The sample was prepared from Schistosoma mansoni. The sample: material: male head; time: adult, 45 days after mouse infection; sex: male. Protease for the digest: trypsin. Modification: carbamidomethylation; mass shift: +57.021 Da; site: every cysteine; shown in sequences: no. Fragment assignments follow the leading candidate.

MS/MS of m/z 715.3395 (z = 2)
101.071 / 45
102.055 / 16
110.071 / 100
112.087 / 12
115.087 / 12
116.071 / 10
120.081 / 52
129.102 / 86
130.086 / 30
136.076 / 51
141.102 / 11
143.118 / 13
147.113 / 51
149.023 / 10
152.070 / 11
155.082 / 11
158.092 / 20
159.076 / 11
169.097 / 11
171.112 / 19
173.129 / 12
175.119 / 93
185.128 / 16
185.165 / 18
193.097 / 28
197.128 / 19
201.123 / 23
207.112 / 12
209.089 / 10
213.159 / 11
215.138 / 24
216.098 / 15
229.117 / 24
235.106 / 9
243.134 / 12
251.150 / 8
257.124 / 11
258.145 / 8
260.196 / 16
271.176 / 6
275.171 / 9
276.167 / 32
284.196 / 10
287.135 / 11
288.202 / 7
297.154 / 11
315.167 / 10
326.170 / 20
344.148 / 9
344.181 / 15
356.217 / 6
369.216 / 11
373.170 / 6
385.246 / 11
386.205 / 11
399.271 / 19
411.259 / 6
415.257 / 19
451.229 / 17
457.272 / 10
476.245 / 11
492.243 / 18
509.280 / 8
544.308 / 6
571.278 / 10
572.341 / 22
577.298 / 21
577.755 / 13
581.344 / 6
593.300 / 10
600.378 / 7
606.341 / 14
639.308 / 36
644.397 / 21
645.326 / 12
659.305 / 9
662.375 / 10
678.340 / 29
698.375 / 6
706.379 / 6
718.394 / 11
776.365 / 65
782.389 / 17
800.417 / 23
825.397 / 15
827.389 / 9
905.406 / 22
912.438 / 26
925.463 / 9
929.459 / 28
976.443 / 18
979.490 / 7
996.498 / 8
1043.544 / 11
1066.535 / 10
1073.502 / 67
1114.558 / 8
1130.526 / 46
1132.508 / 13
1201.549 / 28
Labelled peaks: {"y1 +R": 175.119, "y2 +T": 276.167, "y4 +SE": 492.243, "y5 +F": 639.308, "y6 +H": 776.365, "y7 +E": 905.406, "y8 +A": 976.443, "y9 +P": 1073.502, "y10 +G": 1130.526, "y11 +A": 1201.549, "b2 +IN[Deamidated]": 229.117, "b11 2+": 577.755, "y1-NH3": 158.092, "a2": 201.123, "AGPA internal": 297.154, "E immonium": 102.055, "H immonium": 110.071, "R-NH3 immonium": 112.087, "F immonium": 120.081}
Suggested sequence: IN[Deamidated]AGPAEHFSETR
Assignment confidence: secure, 98%
PTMs: deamidation on N2; Theoretical neutral mass: 1428.6634 Da; Error: +0.8 ppm; Explained intensity: 36%; Bond coverage: 10 of 12; Protein: DUF3800 domain-containing protein (G4LX23); Position in protein: 41-53; Species: Schistosoma mansoni; Measured neutral mass: 1428.664 Da; Residues whose order the peaks leave open: I1-N2, S10-E11